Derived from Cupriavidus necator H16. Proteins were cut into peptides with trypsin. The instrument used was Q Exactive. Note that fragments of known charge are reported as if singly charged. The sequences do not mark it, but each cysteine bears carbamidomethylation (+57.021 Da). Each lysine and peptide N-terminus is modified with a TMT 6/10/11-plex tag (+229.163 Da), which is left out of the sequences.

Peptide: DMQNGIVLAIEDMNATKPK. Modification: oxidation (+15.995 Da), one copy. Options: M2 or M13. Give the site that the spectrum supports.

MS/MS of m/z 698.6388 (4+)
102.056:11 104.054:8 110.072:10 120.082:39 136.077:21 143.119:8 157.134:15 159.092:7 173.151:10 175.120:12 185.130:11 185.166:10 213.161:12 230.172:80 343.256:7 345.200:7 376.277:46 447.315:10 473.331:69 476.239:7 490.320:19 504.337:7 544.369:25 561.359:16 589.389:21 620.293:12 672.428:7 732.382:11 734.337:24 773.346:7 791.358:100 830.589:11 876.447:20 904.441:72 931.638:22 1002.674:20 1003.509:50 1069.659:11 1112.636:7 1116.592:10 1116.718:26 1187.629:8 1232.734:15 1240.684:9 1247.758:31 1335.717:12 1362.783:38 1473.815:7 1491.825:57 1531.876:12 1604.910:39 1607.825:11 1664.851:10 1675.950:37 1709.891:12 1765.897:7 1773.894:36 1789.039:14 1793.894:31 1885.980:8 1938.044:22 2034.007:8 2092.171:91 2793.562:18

The modification sits at M2, so the peptide is DM[+15.9949]QNGIVLAIEDMNATKPK. Compatible with b5 at 791.358, b6 at 904.441 and y9 at 1491.825: M2. Not compatible: M13.

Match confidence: high
Explained peaks: 376.277 -> y1, 473.331 -> y2, 830.589 -> y3, 931.638 -> y4, 1002.674 -> y5, 1116.718 -> y6, 1247.758 -> y7, 1362.783 -> y8, 1491.825 -> y9, 1604.910 -> y10, 1675.950 -> y11, 1789.039 -> y12, 345.200 -> b1, 620.293 -> b3, 734.337 -> b4, 791.358 -> b5, 904.441 -> b6, 1003.509 -> b7, 1116.592 -> b8, 1187.629 -> b9, 1473.815 -> y9-H2O, 773.346 -> b5-H2O, 876.447 -> a6, 157.134 -> internal LA-CO, 185.130 -> internal LA, 185.166 -> internal IV-CO, 213.161 -> internal IV, 102.056 -> immonium E, 104.054 -> immonium M, 230.172 -> tag ion